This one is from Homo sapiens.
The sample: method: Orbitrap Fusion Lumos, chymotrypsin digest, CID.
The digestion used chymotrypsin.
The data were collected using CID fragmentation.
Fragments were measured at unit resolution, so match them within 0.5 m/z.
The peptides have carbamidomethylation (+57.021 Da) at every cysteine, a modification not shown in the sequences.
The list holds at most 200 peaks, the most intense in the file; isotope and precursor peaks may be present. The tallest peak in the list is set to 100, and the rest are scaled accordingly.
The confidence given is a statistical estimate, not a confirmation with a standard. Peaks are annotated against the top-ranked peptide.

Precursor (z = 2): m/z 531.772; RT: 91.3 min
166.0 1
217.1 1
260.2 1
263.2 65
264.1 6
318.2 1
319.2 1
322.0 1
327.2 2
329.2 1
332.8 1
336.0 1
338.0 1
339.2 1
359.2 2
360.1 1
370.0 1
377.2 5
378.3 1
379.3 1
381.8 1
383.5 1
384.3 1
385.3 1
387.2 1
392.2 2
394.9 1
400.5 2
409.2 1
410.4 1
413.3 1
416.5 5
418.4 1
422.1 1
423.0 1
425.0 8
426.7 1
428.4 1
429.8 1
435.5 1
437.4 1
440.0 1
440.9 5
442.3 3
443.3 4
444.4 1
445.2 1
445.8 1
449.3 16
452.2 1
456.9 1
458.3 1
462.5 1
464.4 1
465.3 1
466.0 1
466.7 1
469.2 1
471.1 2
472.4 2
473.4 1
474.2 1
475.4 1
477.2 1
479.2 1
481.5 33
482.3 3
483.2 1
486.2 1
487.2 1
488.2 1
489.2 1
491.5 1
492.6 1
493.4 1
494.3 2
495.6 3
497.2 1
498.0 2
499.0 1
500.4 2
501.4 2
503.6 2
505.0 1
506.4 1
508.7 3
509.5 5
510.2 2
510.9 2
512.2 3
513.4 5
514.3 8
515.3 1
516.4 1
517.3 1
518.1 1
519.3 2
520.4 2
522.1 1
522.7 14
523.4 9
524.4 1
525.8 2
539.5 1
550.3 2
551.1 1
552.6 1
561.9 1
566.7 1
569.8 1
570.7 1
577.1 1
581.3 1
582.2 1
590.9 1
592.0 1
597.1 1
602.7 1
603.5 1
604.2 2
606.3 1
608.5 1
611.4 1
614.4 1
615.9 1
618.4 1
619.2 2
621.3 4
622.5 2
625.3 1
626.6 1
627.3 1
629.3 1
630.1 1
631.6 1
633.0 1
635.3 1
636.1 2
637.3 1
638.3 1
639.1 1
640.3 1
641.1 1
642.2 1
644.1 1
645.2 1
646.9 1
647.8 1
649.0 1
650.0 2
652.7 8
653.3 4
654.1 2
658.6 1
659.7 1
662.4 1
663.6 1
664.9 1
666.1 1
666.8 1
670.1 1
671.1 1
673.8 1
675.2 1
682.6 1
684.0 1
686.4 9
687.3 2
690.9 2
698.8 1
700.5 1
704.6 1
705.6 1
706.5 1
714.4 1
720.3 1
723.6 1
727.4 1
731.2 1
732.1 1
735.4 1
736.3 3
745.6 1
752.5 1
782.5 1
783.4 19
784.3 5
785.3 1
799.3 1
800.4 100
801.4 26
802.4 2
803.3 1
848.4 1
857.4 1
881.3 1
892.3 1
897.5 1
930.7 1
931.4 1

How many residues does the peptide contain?
Residue count: 9.

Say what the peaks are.
263.2	y2
377.2	y3
621.3	y5
736.3	y6
442.3	b4
686.4	b6
800.4	b7
449.3	b8²⁺
783.4	b7-NH3
522.7	p-H2O²⁺
378.3	y3 M+1
687.3	b6 M+1
784.3	b7-NH3 M+1
801.4	b7 M+1

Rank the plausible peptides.
GLRDPFNPF
Match confidence: 99%

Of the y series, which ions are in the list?
y2, y3, y5 and y6.

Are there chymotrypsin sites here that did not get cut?
Yes; the enzyme missed 2, after L2 and F6.

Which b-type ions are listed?
b4, b6, b7 and b8.

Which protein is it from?
Dipeptidyl peptidase 1 (CTSC, P53634), residues 392 to 400.